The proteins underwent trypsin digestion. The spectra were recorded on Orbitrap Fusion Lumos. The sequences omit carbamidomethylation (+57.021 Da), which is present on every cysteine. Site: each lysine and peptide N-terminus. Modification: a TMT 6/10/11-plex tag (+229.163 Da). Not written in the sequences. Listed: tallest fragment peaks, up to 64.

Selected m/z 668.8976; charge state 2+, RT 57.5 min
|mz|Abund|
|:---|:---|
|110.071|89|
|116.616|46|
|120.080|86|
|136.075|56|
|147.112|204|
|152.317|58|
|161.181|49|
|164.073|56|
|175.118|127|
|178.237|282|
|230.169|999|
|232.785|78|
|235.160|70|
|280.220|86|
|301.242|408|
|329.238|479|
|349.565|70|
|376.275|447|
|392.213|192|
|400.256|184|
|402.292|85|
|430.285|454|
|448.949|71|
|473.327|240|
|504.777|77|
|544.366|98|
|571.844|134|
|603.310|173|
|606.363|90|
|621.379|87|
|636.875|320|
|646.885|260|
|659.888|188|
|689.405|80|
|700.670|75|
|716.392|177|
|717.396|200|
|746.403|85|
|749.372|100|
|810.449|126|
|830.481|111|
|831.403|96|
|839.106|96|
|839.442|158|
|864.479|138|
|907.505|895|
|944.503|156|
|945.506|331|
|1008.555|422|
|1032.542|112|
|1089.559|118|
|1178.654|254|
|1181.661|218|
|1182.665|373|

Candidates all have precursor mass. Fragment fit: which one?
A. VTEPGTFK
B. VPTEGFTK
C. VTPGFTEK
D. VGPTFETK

The answer is C, VTPGFTEK.

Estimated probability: 95%
Marked peaks: 120.080 Imm-F, 230.169 tag ion, 301.242 a1, 329.238 b1, 376.275 y1, 402.292 a2, 430.285 b2, 504.777 y7^2, 606.363 y3, 659.888 precursor-H2O^2, 810.449 y5, 907.505 y6, 1008.555 y7